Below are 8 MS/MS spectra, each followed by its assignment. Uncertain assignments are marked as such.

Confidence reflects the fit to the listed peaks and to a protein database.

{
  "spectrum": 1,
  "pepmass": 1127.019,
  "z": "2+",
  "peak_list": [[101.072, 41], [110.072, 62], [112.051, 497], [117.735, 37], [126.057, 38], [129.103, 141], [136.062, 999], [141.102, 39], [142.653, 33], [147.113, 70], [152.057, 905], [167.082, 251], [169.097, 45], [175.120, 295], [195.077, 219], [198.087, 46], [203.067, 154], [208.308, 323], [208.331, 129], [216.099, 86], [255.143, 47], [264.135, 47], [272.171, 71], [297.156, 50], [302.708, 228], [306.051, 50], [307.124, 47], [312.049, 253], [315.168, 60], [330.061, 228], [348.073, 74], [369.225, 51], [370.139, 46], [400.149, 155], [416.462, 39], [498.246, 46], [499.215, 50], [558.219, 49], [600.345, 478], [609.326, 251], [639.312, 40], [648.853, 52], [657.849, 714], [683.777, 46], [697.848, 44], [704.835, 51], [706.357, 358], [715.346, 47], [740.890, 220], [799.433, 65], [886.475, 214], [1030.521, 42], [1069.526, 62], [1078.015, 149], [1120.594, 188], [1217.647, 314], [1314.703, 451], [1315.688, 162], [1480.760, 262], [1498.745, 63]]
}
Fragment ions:
175.120: y1+ +R
600.345: y6+
799.433: y8+ +QA
886.475: y9+ +S
1120.594: y11+ +PH
1217.647: y12+ +P
609.326: y12++
1314.703: y13+ +P
657.849: y13++
203.067: b2+ +SD
648.853: y13-H2O++
1480.760: y15-H3PO4+
740.890: y15-H3PO4++
400.149: b4-H2O+
499.215: b5-H2O+
1078.015: prec-H3PO4++
297.156: int QAP
315.168: int SQV
101.072: immonium Q
110.072: immonium H
First choice: SDSQVSAPS(ph)PPPHSQAPGGLTR
Match probability: 0.90
Backbone bonds with an ion: 8 of 21; Protein: Rho guanyl nucleotide exchange factor (rgf3, V5IQ08); Location: 311-332; Neutral mass: 2252.023 Da; Order not shown by the fragments: S1-D2, S3-S9, P12-H13, Q15-A16, P17-T21

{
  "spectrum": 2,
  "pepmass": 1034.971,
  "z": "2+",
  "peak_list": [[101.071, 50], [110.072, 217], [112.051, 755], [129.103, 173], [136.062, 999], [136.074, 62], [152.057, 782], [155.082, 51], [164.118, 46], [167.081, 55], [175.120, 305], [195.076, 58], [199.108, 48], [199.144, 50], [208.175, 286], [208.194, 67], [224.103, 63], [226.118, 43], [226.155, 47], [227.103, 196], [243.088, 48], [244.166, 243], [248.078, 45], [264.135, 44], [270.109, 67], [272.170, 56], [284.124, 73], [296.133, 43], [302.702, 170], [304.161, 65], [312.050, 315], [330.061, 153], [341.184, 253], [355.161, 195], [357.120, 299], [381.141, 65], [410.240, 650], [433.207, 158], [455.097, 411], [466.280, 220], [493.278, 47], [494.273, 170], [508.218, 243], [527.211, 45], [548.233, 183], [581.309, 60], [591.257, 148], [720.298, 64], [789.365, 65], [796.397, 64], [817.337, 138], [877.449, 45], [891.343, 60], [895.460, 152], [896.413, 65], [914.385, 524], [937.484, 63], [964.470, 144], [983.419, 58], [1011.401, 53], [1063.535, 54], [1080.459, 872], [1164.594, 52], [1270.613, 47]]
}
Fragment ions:
244.166: y2+ +PK
508.218: y4+ +PS(ph)
199.144: b2+ +VV
494.273: b5+ +TGH
581.309: b6+ +S
796.397: b8+ +NT
895.460: b9+ +V
129.103: y1-H2O+
226.155: y2-H2O+
410.240: y4-H3PO4+
591.257: y5-H3PO4+
877.449: b9-H2O+
1164.594: b12-H2O+
466.280: a5+
110.072: immonium H
First choice: VVTGHSNTVSVTPTT(ph)PS(ph)PK
Match probability: 0.60
Also possible: VVTGHSNTVS(ph)VTPTTPS(ph)PK (0.20); VVTGHSNTVSVT(ph)PTTPS(ph)PK (0.15)
Protein: Development and carotenogenesis control-1 protein (dcc-1, Q7SFA8); Location: 394-412; Neutral mass: 2067.927 Da

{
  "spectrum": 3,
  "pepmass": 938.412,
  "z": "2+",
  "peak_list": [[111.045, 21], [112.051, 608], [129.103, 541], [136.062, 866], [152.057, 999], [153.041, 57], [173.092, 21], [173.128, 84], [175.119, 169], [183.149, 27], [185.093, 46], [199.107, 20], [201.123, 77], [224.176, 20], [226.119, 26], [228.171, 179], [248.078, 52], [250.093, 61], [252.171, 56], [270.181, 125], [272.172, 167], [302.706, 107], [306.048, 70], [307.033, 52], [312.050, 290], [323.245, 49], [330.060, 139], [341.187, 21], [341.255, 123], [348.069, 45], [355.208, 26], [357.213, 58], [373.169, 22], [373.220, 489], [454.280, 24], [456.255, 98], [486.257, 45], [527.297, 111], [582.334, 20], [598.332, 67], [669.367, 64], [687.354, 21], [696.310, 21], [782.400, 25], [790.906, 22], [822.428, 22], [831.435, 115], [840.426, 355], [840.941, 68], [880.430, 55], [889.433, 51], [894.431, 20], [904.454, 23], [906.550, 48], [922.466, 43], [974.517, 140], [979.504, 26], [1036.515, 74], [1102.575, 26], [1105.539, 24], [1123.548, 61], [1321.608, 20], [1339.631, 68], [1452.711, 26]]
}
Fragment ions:
175.119: y1+ +R
373.220: y3+ +PT
696.310: y6+ +AAT(ph)
228.171: b2+ +VK
341.255: b3+ +L
355.208: y3-H2O+
456.255: y4-H3PO4+
527.297: y5-H3PO4+
598.332: y6-H3PO4+
669.367: y7-H3PO4+
323.245: b3-H2O+
889.433: prec-H3PO4++
First choice: VKLS(ph)ESGGPSSAAAT(ph)PTR
Match probability: 0.50
Also possible: VKLSES(ph)GGPSSAAAT(ph)PTR (0.15); VKLSESGGPSS(ph)AAAT(ph)PTR (0.15); VKLSESGGPS(ph)SAAAT(ph)PTR (0.10)
Protein: High mobility group protein (NCU02819, V5IQP5); Location: 228-245; Neutral mass: 1874.809 Da

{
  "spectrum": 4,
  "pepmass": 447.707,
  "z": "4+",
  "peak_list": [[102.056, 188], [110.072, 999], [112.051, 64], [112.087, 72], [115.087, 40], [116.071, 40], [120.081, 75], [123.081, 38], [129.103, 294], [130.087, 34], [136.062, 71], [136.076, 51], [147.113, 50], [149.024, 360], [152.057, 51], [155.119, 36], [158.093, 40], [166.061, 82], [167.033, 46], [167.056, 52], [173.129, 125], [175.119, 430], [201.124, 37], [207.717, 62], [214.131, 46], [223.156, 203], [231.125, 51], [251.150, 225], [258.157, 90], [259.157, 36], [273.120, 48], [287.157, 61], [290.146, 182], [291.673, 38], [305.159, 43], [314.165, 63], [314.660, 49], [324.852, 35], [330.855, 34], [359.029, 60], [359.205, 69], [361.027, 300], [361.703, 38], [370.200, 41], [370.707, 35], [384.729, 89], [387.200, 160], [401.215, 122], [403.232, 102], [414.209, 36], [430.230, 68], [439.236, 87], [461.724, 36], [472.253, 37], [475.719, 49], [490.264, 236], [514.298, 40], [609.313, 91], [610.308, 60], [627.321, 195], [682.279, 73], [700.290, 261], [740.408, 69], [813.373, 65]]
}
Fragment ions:
175.119: y1+ +R
290.146: y2+ +D
403.232: y3+ +I
490.264: y4+ +S
627.321: y5+ +H
314.165: y5++
740.408: y6+ +I
370.707: y6++
439.236: y7++ +H
330.855: y8+++ +I
258.157: b2+ +RT
387.200: b3+ +E
158.093: y1-NH3+
273.120: y2-NH3+
472.253: y4-H2O+
609.313: y5-H2O+
305.159: y5-H2O++
361.703: y6-H2O++
430.230: y7-H2O++
700.290: b6-H3PO4+
813.373: b7-H3PO4+
475.719: b8-H3PO4++
359.205: a3+
173.129: int SI-CO
201.124: int SI
223.156: int IH-CO
251.150: int IH
102.056: immonium E
110.072: immonium H
112.087: immonium R-NH3
First choice: RTEES(ph)DIHIHSIDR
Match probability: 0.99
Backbone bonds with an ion: 10 of 13; Protein: DUF8035 domain-containing protein (NCU00627, Q7SI25); Location: 106-119; Neutral mass: 1786.799 Da; Order not shown by the fragments: R1-T2, E4-D6

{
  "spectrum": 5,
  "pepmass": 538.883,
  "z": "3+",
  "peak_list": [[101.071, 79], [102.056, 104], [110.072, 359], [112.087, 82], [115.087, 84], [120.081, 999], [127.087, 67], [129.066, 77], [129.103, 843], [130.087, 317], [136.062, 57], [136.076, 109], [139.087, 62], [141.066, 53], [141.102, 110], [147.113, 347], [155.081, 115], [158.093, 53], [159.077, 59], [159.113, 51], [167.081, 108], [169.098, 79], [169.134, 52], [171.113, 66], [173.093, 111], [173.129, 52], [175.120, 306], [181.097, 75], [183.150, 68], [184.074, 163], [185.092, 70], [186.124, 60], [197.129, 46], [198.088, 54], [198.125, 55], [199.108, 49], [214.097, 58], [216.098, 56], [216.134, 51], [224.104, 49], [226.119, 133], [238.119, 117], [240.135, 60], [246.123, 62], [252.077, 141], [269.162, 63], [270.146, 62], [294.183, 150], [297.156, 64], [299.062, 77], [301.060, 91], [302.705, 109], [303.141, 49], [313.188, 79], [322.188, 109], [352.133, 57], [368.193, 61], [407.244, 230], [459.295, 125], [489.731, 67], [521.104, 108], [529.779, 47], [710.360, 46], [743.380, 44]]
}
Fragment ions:
147.113: y1+ +K
294.183: y2+ +F
743.380: y6+
129.103: y1-H2O+
130.087: y1-NH3+
226.119: b2-NH3+
352.133: b6-H3PO4++
110.072: immonium H
120.081: immonium F
First choice: KNSS(ph)HS(ph)ATNSFFK
Match probability: 0.35
Also possible: KNS(ph)SHS(ph)ATNSFFK (0.20); KNS(ph)S(ph)HSATNSFFK (0.20); KNSSHS(ph)AT(ph)NSFFK (0.05)
Neutral mass: 1613.627 Da

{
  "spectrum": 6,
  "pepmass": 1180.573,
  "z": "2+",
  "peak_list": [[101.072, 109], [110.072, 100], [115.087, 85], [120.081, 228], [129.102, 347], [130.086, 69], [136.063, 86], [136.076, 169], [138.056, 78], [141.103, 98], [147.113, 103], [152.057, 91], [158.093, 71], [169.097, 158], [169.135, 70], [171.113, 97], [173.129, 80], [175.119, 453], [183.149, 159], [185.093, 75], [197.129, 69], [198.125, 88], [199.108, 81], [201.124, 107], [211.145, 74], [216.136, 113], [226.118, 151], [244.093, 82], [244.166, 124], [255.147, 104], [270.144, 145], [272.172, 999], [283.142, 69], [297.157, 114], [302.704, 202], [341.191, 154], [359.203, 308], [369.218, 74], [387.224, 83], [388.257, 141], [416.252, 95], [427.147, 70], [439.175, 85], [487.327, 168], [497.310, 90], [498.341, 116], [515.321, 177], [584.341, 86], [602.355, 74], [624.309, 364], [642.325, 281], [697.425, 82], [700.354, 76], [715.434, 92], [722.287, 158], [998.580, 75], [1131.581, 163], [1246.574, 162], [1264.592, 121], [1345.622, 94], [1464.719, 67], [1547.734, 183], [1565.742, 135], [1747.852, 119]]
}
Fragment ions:
175.119: y1+ +R
272.172: y2+ +P
439.175: y3+ +S(ph)
722.287: y6+ +PAD
216.136: b2+ +KS
416.252: b4+ +SI
515.321: b5+ +V
602.355: b6+ +S
715.434: b7+ +I
158.093: y1-NH3+
255.147: y2-NH3+
341.191: y3-H3PO4+
624.309: y6-H3PO4+
1246.574: y11-H3PO4+
1345.622: y12-H3PO4+
1547.734: y14-H3PO4+
1747.852: y16-H3PO4+
198.125: b2-H2O+
199.108: b2-NH3+
497.310: b5-H2O+
584.341: b6-H2O+
697.425: b7-H2O+
998.580: b10-H2O+
388.257: a4+
487.327: a5+
1131.581: prec-H3PO4++
141.103: int PA-CO
169.097: int PA
173.129: int SI-CO
201.124: int SI
387.224: int SSIV
101.072: immonium Q
136.076: immonium Y
First choice: KSSIVSITTVTQTYEPADS(ph)PR
Match probability: 0.99
Backbone bonds with an ion: 9 of 20; Protein: Orotidine 5'-phosphate decarboxylase (pyr-4, P05035); Location: 207-227; Neutral mass: 2359.131 Da; Order not shown by the fragments: K1-S2, S3-I4, T8-E15, P16-D18

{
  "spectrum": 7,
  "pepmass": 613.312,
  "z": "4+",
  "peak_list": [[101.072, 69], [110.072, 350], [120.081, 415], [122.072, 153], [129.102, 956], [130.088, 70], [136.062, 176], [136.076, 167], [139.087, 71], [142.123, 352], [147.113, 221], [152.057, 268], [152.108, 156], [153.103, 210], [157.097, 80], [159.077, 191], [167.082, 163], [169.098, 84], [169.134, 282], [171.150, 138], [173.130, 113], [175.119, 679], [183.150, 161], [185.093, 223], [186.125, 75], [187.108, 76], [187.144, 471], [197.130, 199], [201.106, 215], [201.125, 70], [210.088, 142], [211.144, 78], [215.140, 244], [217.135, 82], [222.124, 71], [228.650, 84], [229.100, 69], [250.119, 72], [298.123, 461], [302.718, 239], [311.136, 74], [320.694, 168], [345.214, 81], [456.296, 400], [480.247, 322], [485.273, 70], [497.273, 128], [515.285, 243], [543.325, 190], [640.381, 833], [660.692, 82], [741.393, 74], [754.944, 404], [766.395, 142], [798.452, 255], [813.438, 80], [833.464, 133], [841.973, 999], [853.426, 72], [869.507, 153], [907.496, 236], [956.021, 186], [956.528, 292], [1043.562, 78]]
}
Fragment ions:
175.119: y1+ +R
456.296: y4+ +PLA
228.650: y4++
543.325: y5+ +S
640.381: y6+ +P
320.694: y6++
754.944: y14++
798.452: y15++ +S
841.973: y16++ +S
907.496: y17++ +M
956.021: y18++ +P
215.140: b2+ +LT
833.464: y16-NH3++
197.130: b2-H2O+
187.144: a2+
157.097: int SP-CO
159.077: int TG
167.082: int SP-H2O
183.150: int PI-CO
185.093: int SP
186.125: int GK
201.106: int PM-CO
211.144: int PI
229.100: int PM
136.076: immonium Y
956.528: y18++ iso1
First choice: LTGTS(ph)PMSSPIRPGYGKPSPLAR
Match probability: 0.80
Also possible: LTGT(ph)SPMSSPIRPGYGKPSPLAR (0.05)
Protein: Glucan synthesis regulatory protein (cot-2, P38678); Location: 418-440; Neutral mass: 2449.219 Da

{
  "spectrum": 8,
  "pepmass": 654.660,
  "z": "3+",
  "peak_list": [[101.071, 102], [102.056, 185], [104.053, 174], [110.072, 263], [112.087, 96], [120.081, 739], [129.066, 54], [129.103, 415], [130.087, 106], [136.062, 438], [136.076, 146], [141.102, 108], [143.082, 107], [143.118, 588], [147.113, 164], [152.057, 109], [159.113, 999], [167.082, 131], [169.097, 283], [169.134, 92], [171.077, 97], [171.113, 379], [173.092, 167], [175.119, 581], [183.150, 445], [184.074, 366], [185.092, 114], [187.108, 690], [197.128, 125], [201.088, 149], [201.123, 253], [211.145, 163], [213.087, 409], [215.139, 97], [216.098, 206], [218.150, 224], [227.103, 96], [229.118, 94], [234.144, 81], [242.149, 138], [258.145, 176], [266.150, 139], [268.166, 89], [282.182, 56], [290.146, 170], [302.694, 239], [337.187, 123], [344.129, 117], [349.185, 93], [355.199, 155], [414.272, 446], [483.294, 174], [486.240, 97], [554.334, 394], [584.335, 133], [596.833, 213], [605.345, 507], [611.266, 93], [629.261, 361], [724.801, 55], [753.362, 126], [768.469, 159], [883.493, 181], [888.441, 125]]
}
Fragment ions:
147.113: y1+ +K
218.150: y2+ +A
159.113: y3++ +V
414.272: y4+ +P
753.362: y7+ +TAS(ph)
888.441: y17++
187.108: b2+ +SV
258.145: b3+ +A
355.199: b4+ +P
129.103: y1-H2O+
130.087: y1-NH3+
201.123: y2-NH3+
483.294: y5-H3PO4+
242.149: y5-H3PO4++
554.334: y6-H3PO4+
768.469: y8-H3PO4+
883.493: y9-H3PO4+
169.097: b2-H2O+
337.187: b4-H2O+
268.166: int VAP
282.182: int API
344.129: int PDM
629.261: int PDMGLD
104.053: immonium M
First choice: SVAPIPDMGLDLTAS(ph)PVAK
Match probability: 0.99
Backbone bonds with an ion: 8 of 18; Protein: Uncharacterized protein (NCU07875, Q7SAR9); Location: 152-170; Neutral mass: 1960.958 Da; Order not shown by the fragments: S1-V2, I5-L12, T13-S15

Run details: The biological source of the sample is Neurospora crassa. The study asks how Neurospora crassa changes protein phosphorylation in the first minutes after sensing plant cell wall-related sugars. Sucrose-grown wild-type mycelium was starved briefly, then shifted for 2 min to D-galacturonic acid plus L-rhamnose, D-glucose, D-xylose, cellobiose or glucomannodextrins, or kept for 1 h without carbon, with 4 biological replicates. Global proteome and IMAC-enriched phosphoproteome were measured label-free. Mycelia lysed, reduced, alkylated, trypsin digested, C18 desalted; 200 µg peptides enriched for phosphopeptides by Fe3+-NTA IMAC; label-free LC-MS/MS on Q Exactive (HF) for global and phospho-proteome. The protease used was trypsin.